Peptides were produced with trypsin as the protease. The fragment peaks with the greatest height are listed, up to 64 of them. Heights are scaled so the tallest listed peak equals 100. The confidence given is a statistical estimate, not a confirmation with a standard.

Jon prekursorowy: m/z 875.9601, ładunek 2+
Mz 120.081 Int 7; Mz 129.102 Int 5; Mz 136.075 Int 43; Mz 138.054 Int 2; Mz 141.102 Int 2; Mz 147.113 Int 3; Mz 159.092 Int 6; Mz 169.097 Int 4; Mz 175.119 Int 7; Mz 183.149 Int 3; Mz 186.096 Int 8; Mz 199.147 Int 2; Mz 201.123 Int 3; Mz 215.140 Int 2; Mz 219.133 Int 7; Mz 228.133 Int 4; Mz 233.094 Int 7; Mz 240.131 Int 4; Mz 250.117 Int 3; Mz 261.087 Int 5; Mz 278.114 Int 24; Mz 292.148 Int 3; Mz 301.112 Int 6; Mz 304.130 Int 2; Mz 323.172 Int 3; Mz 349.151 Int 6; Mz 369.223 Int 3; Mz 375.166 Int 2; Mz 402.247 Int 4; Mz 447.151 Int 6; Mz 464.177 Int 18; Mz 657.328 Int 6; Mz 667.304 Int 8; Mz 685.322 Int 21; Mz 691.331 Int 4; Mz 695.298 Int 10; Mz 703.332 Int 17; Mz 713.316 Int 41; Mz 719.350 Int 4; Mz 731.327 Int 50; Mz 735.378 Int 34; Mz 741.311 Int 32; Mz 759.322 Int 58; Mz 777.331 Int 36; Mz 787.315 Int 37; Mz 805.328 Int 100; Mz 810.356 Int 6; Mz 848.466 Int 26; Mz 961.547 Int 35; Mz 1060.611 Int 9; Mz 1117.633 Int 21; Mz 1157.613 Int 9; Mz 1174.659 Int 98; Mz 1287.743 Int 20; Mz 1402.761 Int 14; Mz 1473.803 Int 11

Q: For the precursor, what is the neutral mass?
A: 1749.906 Da [(m/z − 1.00728) × 2].

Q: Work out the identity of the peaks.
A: y1 (175.119); y3 (402.247); y6 (735.378); y7 (848.466); y8 (961.547); y9 (1060.611); y10 (1117.633); y11 (1174.659); y12 (1287.743); y13 (1402.761); y14 (1473.803); b2 (278.114); b3 (349.151); b4 (464.177); b2-NH3 (261.087); b4-NH3 (447.151); a2 (250.117); int(NL) (228.133); int(NAD) (301.112); F immonium (120.081); Y immonium (136.075)

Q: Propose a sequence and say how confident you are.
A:
1. YNADIGGVILGFENLR (prob. 0.99)

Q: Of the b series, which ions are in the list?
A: b2, b3 and b4.